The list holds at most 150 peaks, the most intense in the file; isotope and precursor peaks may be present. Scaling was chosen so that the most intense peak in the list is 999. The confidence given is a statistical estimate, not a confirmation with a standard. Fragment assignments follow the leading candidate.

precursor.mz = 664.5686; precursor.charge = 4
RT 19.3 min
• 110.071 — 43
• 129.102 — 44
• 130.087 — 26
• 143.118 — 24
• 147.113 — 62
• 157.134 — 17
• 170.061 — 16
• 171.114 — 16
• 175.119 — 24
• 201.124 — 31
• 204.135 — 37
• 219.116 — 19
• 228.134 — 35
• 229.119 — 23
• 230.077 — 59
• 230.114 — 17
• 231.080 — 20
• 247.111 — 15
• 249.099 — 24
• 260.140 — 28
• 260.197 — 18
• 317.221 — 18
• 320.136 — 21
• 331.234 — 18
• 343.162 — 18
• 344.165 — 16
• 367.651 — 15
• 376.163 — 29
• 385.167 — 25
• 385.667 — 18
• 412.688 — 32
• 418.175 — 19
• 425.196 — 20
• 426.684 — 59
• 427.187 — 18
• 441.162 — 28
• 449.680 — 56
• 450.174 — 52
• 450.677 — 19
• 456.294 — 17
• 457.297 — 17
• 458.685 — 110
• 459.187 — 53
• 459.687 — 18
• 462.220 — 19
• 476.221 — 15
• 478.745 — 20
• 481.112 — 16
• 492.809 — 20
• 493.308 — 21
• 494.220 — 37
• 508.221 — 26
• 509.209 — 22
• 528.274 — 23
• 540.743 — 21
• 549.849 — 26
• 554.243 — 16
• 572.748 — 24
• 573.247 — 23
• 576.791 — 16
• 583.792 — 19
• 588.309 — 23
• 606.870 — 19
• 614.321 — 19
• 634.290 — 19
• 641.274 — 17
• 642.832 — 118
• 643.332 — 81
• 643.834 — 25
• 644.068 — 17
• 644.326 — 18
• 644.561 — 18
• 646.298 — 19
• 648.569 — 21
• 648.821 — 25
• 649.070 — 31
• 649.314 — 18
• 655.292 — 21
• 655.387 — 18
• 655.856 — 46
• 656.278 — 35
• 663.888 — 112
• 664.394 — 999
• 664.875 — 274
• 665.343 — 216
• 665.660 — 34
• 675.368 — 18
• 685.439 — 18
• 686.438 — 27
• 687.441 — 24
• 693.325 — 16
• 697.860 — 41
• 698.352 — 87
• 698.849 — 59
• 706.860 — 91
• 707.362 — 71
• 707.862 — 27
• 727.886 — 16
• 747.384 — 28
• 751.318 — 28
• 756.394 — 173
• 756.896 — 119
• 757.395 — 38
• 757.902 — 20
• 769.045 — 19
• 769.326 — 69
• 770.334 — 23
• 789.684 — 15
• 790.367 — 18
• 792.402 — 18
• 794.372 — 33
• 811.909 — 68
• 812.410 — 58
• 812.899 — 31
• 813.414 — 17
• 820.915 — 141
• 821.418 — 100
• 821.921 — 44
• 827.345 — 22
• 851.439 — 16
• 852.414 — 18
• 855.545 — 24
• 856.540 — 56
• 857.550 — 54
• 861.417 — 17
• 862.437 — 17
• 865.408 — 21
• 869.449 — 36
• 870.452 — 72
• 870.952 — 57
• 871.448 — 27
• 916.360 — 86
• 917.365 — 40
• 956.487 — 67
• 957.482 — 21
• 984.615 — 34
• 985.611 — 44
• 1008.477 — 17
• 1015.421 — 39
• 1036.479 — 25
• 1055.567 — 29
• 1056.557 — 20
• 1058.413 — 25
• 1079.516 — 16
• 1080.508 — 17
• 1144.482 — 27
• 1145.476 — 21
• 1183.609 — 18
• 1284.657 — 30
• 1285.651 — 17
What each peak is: 147.113: y1 +K | 260.197: y2 +L | 331.234: y3 +A | 675.368: y6 +NTE | 869.449: y7 +H(+57.02) | 956.487: y8 +S | 478.745: y8^2+ | 528.274: y9^2+ +V | 1183.609: y10 +Q | 1284.657: y11 +T | 642.832: y11^2+ | 706.860: y12^2+ +Q | 756.394: y13^2+ +V | 820.915: y14^2+ +E | 870.452: y15^2+ +V | 425.196: b3 +TWH | 554.243: b4 +E | 641.274: b5 +S | 769.326: b6 +Q | 385.167: b6^2+ | 916.360: b7 +M(+15.99) | 458.685: b7^2+ | 1015.421: b8 +V | 508.221: b8^2+ | 1144.482: b9 +E | 572.748: b9^2+ | 129.102: y1-18 | 130.087: y1-17 | 851.439: y7-18 | 852.414: y7-17 | 583.792: y10-17^2+ | 697.860: y12-18^2+ | 698.352: y12-17^2+ | 747.384: y13-18^2+ | 811.909: y14-18^2+ | 751.318: b6-18 | 376.163: b6-18^2+ | 449.680: b7-18^2+ | 450.174: b7-17^2+ | 260.140: a2 | 648.569: prec-64^4+ | 201.124: internal-VE-28 | 219.116: internal-M(+15.99)V-28 | 228.134: internal-VQ | 229.119: internal-VE | 230.114: internal-QT | 247.111: internal-M(+15.99)V | 110.071: H immonium | 385.667: b6^2+ isotope | 450.677: b7-17^2+ isotope | 459.187: b7^2+ isotope | 459.687: b7^2+ 2nd isotope | 573.247: b9^2+ isotope | 643.332: y11^2+ isotope | 643.834: y11^2+ 2nd isotope | 648.821: prec-64^4+ isotope | 649.070: prec-64^4+ 2nd isotope | 698.849: y12-17^2+ isotope | 707.362: y12^2+ isotope | 707.862: y12^2+ 2nd isotope | 756.896: y13^2+ isotope | 757.395: y13^2+ 2nd isotope | 757.902: y13^2+ 3rd isotope | 770.334: b6 isotope | 812.410: y14-18^2+ isotope | 821.418: y14^2+ isotope | 821.921: y14^2+ 2nd isotope | 870.952: y15^2+ isotope | 871.448: y15^2+ 2nd isotope | 917.365: b7 isotope | 957.482: y8 isotope | 1145.476: b9 isotope | 1285.651: y11 isotope
Peptide candidates:
1. TWHESQM(+15.99)VEVQTQVSH(+57.02)NTEALK (prob. 0.75)
2. anything else (prob. 0.25)
Neutral mass: 2654.245 Da

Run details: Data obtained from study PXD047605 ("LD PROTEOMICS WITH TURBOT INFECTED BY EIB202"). Sample species: Scophthalmus maximus. Sample conditions: material: liver lipid droplets; time: 48 hours post-injection; treatment: PBS injection (control). The protease here was trypsin. The fragmentation method was HCD, and the measurements were made on Q Exactive HF.